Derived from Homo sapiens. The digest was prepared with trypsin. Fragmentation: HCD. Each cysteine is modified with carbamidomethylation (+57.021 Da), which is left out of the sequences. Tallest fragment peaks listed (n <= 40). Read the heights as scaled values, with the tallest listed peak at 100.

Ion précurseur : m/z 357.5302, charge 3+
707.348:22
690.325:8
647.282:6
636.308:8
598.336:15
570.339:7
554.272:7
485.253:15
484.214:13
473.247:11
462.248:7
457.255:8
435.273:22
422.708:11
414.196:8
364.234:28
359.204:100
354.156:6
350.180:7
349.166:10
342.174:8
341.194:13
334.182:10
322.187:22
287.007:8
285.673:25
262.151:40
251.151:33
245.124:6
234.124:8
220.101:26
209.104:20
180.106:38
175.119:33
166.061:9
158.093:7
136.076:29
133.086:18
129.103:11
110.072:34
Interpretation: ILHAYNPSR
Probability: 99%
Other possibilities: none found
Formula: C48H75N15O13
Monoisotopic mass: 1069.5669 Da
Matched intensity: 75%
From protein: Transmembrane protein 131-like (TMEM131L, A2VDJ0)
Species: Homo sapiens
Fragment assignments: 110.07 = Imm-H; 136.08 = Imm-Y; 158.09 = y1-17; 175.12 = y1; 180.11 = y3^2; 209.10 = HA internal; 245.12 = y2-17; 251.15 = LH internal; 262.15 = y2; 322.19 = LHA internal; 341.19 = y3-18; 342.17 = y3-17; 359.20 = y3; 364.23 = b3; 414.20 = y7-17^2; 422.71 = y7^2; 435.27 = b4; 473.25 = y4; 485.25 = LHAY internal; 570.34 = a5; 598.34 = b5; 636.31 = y5; 690.33 = y6-17; 707.35 = y6